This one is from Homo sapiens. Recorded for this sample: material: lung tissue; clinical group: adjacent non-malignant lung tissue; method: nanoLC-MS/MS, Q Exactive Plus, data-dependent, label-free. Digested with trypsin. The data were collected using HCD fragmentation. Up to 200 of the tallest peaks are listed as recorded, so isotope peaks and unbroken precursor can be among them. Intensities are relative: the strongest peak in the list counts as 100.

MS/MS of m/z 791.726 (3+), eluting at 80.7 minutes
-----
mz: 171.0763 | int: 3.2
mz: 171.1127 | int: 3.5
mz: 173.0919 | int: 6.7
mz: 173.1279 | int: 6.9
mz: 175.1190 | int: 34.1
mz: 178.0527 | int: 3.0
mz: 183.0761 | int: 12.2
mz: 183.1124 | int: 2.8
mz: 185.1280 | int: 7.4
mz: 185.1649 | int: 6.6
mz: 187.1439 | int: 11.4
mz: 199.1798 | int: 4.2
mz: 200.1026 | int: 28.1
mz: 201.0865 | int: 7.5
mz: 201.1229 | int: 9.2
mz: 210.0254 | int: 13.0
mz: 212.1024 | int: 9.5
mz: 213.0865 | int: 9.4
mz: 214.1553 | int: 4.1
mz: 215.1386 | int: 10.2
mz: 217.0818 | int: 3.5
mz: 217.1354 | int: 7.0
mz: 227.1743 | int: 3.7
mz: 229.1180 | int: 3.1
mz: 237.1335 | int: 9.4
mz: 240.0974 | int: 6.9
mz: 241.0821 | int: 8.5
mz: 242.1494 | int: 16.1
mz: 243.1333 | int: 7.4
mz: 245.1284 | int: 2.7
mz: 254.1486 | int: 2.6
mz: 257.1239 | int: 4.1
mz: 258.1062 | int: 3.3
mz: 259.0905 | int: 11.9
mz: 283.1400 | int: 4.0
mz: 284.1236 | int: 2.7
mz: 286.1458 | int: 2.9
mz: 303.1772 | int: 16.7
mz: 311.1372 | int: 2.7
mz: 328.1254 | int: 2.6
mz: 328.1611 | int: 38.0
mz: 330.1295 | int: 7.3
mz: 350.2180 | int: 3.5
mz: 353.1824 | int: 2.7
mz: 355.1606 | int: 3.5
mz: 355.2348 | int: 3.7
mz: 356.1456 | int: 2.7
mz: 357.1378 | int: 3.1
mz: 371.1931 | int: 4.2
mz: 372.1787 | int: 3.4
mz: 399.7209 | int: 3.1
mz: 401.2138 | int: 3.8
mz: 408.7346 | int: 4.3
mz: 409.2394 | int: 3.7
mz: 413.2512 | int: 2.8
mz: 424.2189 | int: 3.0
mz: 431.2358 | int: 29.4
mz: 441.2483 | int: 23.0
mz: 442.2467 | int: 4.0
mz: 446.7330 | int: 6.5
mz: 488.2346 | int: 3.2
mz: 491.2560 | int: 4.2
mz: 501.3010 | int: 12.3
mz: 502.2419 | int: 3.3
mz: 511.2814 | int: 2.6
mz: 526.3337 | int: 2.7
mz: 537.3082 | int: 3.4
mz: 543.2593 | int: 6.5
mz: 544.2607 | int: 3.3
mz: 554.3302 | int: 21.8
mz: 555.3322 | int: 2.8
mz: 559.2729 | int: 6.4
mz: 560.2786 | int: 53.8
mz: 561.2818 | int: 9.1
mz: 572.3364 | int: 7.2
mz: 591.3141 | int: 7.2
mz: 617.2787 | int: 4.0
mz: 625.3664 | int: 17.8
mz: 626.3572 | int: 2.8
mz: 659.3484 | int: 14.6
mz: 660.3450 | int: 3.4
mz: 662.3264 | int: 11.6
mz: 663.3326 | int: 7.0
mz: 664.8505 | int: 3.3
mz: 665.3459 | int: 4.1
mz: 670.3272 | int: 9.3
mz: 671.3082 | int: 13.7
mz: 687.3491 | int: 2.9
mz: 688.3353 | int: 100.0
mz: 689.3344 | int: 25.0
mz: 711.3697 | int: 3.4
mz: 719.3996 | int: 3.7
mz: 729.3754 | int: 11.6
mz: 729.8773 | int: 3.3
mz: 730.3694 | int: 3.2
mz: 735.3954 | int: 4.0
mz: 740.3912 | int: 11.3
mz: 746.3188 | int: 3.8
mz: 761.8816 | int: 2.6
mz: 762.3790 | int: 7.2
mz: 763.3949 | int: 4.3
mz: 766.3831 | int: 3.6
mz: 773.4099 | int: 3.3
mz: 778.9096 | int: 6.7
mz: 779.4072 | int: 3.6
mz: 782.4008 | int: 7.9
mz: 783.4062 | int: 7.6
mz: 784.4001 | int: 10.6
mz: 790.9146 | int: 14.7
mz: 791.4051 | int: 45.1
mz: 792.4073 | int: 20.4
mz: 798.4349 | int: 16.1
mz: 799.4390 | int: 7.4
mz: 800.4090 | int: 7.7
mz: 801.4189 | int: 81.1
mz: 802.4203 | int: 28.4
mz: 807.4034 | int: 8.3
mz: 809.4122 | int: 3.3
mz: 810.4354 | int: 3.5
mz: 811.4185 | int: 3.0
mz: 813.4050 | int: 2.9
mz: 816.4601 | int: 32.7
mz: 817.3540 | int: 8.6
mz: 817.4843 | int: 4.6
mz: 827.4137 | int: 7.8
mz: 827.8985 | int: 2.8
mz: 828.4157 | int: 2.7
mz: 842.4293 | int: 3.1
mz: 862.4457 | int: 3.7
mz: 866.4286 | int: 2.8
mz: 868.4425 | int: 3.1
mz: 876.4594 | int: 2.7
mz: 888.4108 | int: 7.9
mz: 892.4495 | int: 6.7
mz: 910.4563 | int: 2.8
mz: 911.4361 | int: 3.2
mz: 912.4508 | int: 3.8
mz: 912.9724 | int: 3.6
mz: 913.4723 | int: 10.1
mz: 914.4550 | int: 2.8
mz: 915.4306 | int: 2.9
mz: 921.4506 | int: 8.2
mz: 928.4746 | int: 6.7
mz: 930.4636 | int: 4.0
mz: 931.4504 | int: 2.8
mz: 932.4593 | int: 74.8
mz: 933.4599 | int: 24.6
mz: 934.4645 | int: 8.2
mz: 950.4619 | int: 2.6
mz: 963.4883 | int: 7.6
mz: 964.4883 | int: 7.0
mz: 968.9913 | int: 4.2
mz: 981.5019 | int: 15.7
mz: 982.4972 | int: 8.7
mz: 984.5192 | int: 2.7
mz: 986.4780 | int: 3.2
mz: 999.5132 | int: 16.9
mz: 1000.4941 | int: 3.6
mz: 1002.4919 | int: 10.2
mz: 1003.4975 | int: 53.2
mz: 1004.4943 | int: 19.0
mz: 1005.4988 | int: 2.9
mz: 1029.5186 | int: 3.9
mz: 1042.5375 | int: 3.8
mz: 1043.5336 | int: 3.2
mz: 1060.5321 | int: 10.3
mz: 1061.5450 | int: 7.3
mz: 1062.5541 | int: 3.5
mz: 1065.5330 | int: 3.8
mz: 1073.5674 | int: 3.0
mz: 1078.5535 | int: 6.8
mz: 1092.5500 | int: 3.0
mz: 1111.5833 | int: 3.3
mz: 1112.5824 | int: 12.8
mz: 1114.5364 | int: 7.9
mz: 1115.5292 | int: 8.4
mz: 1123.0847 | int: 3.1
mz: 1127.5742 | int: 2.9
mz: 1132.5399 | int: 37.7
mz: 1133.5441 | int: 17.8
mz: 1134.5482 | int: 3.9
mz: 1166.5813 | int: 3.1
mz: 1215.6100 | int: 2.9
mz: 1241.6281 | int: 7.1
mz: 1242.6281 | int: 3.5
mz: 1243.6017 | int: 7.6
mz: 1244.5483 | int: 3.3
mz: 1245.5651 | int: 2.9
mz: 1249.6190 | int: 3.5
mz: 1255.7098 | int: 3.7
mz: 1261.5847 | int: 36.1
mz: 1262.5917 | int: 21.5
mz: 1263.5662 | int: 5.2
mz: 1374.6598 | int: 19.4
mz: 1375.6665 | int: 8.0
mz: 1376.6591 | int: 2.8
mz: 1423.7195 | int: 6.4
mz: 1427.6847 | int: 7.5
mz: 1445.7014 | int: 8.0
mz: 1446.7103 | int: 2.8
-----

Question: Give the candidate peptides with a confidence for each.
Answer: AQQLLAN(deam)STALEEAMLQEQQR
Confidence in the match: 99%

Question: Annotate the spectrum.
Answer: 175.1190 y1 | 303.1772 y2 | 431.2358 y3 | 560.2786 y4 | 688.3353 y5 | 801.4189 y6 | 401.2138 y6++ | 932.4593 y7 | 1003.4975 y8 | 1132.5399 y9 | 1261.5847 y10 | 1374.6598 y11 | 1445.7014 y12 | 200.1026 b2 | 328.1611 b3 | 441.2483 b4 | 554.3302 b5 | 625.3664 b6 | 740.3912 b7 | 928.4746 b9 | 999.5132 b10 | 1112.5824 b11 | 1241.6281 b12 | 670.3272 y5-H2O | 671.3082 y5-NH3 | 784.4001 y6-NH3 | 914.4550 y7-H2O | 915.4306 y7-NH3 | 986.4780 y8-NH3 | 1114.5364 y9-H2O | 1244.5483 y10-NH3 | 1427.6847 y12-H2O | 183.0761 b2-NH3 | 311.1372 b3-NH3 | 424.2189 b4-NH3 | 537.3082 b5-NH3 | 809.4122 b8-H2O | 910.4563 b9-H2O | 911.4361 b9-NH3 | 981.5019 b10-H2O | 1423.7195 b14-H2O | 413.2512 a4 | 526.3337 a5 | 173.0919 TA internal | 185.1280 LA internal | 199.1798 LL-CO internal | 201.0865 EA internal | 214.1553 QL-CO internal | 215.1386 LE-CO internal | 227.1743 LL internal | 240.0974 QE-H2O internal | 241.0821 EE-H2O internal | 242.1494 QL internal | 243.1333 LE internal | 257.1239 QQ internal | 258.1062 QE internal | 259.0905 EE internal | 330.1295 EEA internal | 353.1824 LQE-H2O internal | 355.2348 QLL internal | 371.1931 LQE internal | 372.1787 LEE internal | 555.3322 b5 M+1 | 561.2818 y4 M+1 | 689.3344 y5 M+1 | 802.4203 y6 M+1 | 933.4599 y7 M+1 | 934.4645 y7 M+2 | 982.4972 b10-H2O M+1 | 1004.4943 y8 M+1 | 1005.4988 y8 M+2 | 1133.5441 y9 M+1 | 1134.5482 y9 M+2 | 1242.6281 b12 M+1 | 1262.5917 y10 M+1 | 1375.6665 y11 M+1 | 1376.6591 y11 M+2 | 1446.7103 y12 M+1

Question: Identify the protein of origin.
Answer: Laminin subunit alpha-5 (LAMA5, O15230), residues 2562 to 2582.